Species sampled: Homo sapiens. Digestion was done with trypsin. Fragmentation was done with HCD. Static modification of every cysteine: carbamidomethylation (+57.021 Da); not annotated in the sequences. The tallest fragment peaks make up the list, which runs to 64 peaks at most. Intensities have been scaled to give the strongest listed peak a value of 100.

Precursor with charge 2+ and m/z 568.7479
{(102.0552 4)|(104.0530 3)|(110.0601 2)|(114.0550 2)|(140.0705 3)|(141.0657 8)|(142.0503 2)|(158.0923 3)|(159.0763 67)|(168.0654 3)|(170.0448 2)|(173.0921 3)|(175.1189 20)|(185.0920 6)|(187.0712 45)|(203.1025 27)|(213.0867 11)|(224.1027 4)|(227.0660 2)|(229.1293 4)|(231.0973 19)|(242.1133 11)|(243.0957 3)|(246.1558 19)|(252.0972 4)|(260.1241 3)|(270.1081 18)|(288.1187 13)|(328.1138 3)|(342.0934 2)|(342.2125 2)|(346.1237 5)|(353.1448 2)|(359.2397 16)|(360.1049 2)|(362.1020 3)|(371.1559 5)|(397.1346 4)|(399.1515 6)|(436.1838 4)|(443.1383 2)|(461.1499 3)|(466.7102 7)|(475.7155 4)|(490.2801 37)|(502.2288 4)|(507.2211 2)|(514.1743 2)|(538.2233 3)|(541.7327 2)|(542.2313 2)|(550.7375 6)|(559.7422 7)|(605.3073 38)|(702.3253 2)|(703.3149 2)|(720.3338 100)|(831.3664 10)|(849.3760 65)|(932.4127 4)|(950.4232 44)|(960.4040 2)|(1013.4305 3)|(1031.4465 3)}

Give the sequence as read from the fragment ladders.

The precursor at m/z 568.7479, charge 2+, has a neutral mass of 1135.481 Da.

We read the y series from the C-terminus, starting from water plus a proton (19.018):
y1 175.1189: +156.1011 = R
y2 246.1558: +71.0369 = A
y3 359.2397: +113.0839 = L/I
y4 490.2801: +131.0404 = M
y5 605.3073: +115.0272 = D
y6 720.3338: +115.0265 = D
y7 849.3760: +129.0422 = E
y8 950.4232: +101.0472 = T
Between the last y ion and the whole peptide (MH+): 186.07 = maybe W, or A + D, or E + G; order not shown

For the b series, read from the N-terminus and start from a proton (1.007):
b ion 187.0712: +186.0639 = maybe W, or A + D, or E + G; order not shown
b ion 288.1187: +101.0475 = T

These singly charged ions give only part of the sequence: {186.0639}TEDDMLAR. Any L could be I.

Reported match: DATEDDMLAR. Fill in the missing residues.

Gap 186.0639 -> DA (186.064)
The whole peptide comes to 1135.482 Da, against 1135.481 measured.

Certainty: 99%
Peak assignments: 102.0552 is imm E, 104.0530 is imm M, 158.0923 is y1-17, 159.0763 is a2, 173.0921 is internal AT, 175.1189 is y1, 187.0712 is b2, 203.1025 is internal TE-28, 213.0867 is internal TE-18, 229.1293 is y2-17, 231.0973 is internal TE, 246.1558 is y2, 260.1241 is a3, 270.1081 is b3-18, 288.1187 is b3, 328.1138 is internal TED-18, 342.0934 is internal EDD-18, 342.2125 is y3-17, 346.1237 is internal TED, 359.2397 is y3, 360.1049 is internal EDD, 362.1020 is internal DDM, 399.1515 is b4-18, 461.1499 is internal TEDD, 466.7102 is y8-18^2+, 475.7155 is y8^2+, 490.2801 is y4, 502.2288 is y9-18^2+, 514.1743 is b5-18, 559.7422 is parent-18^2+, 605.3073 is y5, 702.3253 is y6-18, 720.3338 is y6, 831.3664 is y7-18, 849.3760 is y7, 932.4127 is y8-18, 950.4232 is y8